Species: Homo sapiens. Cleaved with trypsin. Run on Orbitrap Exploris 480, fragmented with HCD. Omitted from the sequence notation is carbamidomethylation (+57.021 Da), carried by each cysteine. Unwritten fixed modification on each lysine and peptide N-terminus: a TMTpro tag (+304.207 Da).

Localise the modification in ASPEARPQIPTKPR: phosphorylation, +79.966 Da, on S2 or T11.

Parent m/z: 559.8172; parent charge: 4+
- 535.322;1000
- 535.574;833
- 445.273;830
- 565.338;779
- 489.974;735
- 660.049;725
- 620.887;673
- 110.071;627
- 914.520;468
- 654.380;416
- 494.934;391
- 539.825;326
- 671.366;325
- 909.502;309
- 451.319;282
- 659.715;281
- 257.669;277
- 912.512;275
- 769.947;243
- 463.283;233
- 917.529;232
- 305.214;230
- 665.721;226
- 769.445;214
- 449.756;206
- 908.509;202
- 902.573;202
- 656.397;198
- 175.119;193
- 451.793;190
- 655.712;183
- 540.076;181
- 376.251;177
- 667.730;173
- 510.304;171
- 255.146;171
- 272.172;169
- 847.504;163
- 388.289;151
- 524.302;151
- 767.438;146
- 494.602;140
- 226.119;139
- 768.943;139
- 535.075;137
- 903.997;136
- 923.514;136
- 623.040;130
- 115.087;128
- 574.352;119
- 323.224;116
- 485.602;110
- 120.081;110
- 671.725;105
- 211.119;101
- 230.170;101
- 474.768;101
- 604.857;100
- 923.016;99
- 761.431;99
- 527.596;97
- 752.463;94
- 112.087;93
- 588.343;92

The evidence from y10^3 at 489.974, y12^3 at 565.338 and y8^2 at 620.887 fits S2 and not T11. Answer: S2 (AS(+79.97)PEARPQIPTKPR).

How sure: almost certain
Explained peaks: 535.32 (prec-H3PO4^4), 535.57 (prec-H3PO4^4 isotope), 445.27 (b2-H3PO4), 565.34 (y12^3), 489.97 (y10^3), 620.89 (y8^2), 671.37 (b4-H3PO4), 305.21 (whole tag), 449.76 (b6-H3PO4^2), 902.57 (y5), 175.12 (y1), 451.79 (y5^2), 376.25 (b1), 255.15 (y2-NH3), 272.17 (y2), 847.50 (y12^2), 112.09 (imm(R-NH3))